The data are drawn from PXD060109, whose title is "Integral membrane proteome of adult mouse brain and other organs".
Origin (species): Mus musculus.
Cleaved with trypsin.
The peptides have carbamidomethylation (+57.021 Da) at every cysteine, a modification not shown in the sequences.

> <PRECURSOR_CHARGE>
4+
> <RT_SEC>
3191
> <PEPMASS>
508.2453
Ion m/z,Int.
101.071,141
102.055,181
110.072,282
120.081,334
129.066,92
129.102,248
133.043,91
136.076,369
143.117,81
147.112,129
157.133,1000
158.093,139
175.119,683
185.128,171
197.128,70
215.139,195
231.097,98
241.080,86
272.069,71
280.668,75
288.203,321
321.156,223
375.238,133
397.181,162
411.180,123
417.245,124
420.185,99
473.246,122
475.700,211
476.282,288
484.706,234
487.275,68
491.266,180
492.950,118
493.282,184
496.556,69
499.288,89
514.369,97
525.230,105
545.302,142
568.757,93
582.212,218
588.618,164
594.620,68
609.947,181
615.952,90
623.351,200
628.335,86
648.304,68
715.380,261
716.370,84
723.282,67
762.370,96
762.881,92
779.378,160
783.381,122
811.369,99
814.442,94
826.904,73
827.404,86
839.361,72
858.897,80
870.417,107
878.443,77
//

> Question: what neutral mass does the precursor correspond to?
The calculation (m/z − 1.00728) × 4 returns 2028.952 Da.

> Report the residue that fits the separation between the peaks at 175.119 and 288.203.
Between the peaks lies a gap of 113.084, matching leucine or isoleucine (L/I), for which the residue mass is 113.084.

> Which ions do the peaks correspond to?
175.119 (y1+), 288.203 (y2+), 417.245 (y3+), 545.302 (y4+), 779.378 (y6+), 878.443 (y7+), 858.897 (y14++), 615.952 (y15+++), 185.128 (b2+), 158.093 (y1-NH3+), 814.442 (y7-CH4SO+), 826.904 (y14-CH4SO++), 157.133 (a2+), 101.071 (immonium Q), 102.055 (immonium E), 110.072 (immonium H), 827.404 (y14-CH4SO++ isotope)

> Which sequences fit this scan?
1) ALEEESRAHEVSM[Oxidation]QELR (99%)